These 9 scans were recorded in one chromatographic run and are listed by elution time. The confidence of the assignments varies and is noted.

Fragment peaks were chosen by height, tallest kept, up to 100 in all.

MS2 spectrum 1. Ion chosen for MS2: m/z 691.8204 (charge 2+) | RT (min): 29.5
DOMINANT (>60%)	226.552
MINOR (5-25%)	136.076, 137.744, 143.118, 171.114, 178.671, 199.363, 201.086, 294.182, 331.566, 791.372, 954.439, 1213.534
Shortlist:
1) VAEEYVDETAEK (confidence 90%)
Explained peaks: 136.076 Imm-Y, 143.118 a2, 171.114 b2, 791.372 y7, 954.439 y8

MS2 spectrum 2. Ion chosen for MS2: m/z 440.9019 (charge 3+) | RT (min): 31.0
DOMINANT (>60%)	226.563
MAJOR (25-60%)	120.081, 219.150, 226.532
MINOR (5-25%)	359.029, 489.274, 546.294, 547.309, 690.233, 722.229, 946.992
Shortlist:
1) FVIETNAGNTVR (confidence 60%)
Explained peaks: 120.081 Imm-F, 219.150 a2, 489.274 b4, 546.294 y5

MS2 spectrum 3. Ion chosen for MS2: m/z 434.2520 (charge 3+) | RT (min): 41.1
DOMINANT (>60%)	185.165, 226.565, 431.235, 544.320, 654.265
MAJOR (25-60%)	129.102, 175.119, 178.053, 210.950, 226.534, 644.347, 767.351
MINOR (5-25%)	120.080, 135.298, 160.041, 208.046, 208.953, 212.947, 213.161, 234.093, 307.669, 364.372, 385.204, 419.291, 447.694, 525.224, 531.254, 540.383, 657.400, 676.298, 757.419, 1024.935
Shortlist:
1) MKDGVIIINAAR (confidence 90%)
Explained peaks: 175.119 y1, 385.204 internal DGVI, 431.235 y4, 531.254 b5, 544.320 y5, 644.347 b6, 657.400 y6, 757.419 b7

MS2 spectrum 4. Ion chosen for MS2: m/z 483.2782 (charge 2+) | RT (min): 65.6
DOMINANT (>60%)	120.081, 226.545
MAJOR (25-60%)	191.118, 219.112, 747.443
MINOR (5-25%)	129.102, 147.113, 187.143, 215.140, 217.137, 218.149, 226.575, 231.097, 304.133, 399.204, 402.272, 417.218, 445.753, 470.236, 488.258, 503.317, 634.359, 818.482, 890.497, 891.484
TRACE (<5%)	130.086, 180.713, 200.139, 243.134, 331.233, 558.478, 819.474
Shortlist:
1) FALMTAIAK (confidence 99%)
Explained peaks: 120.081 Imm-F, 129.102 y1-H2O, 130.086 y1-NH3, 147.113 y1, 191.118 a2, 200.139 y2-H2O, 218.149 y2, 219.112 b2, 304.133 internal MTA, 331.233 y3, 402.272 y4, 417.218 internal ALMT, 503.317 y5, 634.359 y6, 747.443 y7, 818.482 y8

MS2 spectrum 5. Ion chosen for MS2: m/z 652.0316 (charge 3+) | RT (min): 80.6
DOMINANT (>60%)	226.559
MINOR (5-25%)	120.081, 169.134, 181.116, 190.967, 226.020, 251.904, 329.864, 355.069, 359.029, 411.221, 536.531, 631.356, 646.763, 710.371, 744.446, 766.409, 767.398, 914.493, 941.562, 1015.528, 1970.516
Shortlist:
1) KVNFAALPVTFGANLYTK (confidence 60%)
Explained peaks: 120.081 Imm-F, 411.221 y3, 631.356 b6, 744.446 b7, 766.409 y7

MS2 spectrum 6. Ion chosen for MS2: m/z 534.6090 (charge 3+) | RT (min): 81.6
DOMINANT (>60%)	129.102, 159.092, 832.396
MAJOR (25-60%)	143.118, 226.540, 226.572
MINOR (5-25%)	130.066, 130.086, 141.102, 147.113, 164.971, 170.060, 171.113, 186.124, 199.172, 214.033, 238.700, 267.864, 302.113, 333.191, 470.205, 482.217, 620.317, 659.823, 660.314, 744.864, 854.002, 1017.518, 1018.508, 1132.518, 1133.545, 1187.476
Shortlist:
1) LGLWDGKPDTWWK (confidence 75%)
2) IGLWDGKPDTWWK (confidence 20%)
Mass alone cannot separate the I and L versions.
Explained peaks (best match): 129.102 y1-H2O, 130.086 y1-NH3, 143.118 a2, 147.113 y1, 159.092 Imm-W, 171.113 b2, 186.124 internal GK, 302.113 internal WD, 333.191 y2, 620.317 y4, 659.823 y10^2, 744.864 y12^2, 832.396 y6, 1017.518 y8

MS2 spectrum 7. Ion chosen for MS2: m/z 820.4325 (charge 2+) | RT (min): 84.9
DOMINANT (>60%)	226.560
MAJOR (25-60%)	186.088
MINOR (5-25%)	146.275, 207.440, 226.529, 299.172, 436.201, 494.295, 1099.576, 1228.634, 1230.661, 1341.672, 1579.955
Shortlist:
1) GQIIEEEALYYALK (confidence 90%)
Explained peaks: 186.088 b2, 299.172 b3, 494.295 y4, 1099.576 y9, 1228.634 y10, 1341.672 y11

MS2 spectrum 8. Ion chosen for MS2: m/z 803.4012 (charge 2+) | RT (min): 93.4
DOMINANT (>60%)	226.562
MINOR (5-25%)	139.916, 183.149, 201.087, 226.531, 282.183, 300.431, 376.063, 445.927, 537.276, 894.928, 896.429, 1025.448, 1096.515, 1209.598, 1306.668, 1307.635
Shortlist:
1) AEVPLAEMLDFQSR (confidence 90%)
Explained peaks: 201.087 b2, 282.183 internal PLA, 537.276 y4, 896.429 y7, 1096.515 y9, 1209.598 y10, 1306.668 y11

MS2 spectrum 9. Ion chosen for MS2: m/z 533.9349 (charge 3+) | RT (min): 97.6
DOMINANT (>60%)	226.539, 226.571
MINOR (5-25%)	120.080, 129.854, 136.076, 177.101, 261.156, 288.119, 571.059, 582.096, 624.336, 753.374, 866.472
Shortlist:
1) GFELSEAIESYLNK (confidence 90%)
Explained peaks: 120.080 Imm-F, 136.076 Imm-Y, 177.101 a2, 261.156 y2, 288.119 internal SEA, 624.336 y5, 753.374 y6, 866.472 y7

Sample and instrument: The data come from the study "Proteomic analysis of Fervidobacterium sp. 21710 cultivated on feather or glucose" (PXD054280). Proteins extracted by bead-beating, short SDS-PAGE migration, single band excised, cysteines alkylated, trypsin digestion; peptides analysed on Orbitrap Exploris 480 in data-dependent mode; spectral counting. Recorded for this sample: organism: Fervidobacterium sp; strain: DSM 21710; genome: CP126500. Enzyme used for proteolysis: trypsin. The instrument used was Orbitrap Exploris 480.